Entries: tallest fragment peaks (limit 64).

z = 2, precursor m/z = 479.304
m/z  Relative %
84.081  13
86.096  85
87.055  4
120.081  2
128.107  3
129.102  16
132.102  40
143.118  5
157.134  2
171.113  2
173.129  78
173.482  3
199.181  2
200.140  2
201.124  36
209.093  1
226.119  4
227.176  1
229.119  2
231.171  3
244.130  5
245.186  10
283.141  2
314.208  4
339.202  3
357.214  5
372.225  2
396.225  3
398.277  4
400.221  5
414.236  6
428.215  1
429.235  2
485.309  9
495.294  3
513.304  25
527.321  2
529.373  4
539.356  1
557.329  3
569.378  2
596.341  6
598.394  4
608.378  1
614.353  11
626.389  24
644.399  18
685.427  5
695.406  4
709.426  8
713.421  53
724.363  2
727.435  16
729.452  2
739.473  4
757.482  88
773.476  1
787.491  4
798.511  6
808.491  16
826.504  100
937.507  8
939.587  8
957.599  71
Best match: SLLDKGVIL (leaning, 80%); or SLLDKGVII (doubtful, 20%)
Observed mass: 956.593 Da
Assigned peaks under the best match: b8 826.504, y7 757.482, immonium L/I 86.096, a2 173.129, prec 957.599, b7 713.421, y1 132.102, b2 201.124, y6-H2O 626.389, y6 644.399, b8-H2O 808.491, immonium K-NH3 84.081, b6 614.353, y2 245.186, internal-LDKG 414.236, a8 798.511, b6-H2O 596.341, internal-DK 244.130, a7 685.427, b7++ 357.214, internal-DKGV 400.221, b3 314.208, internal-KGVI 398.277, y5 529.373, y7-H2O 739.473, b7-H2O 695.406, b5 557.329, internal-LD 229.119, b4 429.235, y2-H2O 227.176

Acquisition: Sample origin: Homo sapiens. Experimental condition: run type: fraction series; strain: SK-N-MC expressing HLA-A*02:01; material: cells; health: Ewing sarcoma; treatment: untreated; extract: HLA class I peptides (bb7.2 immunoprecipitation); fraction: 7. Prep note: protease digestion skipped. The measurements were made on Orbitrap Fusion.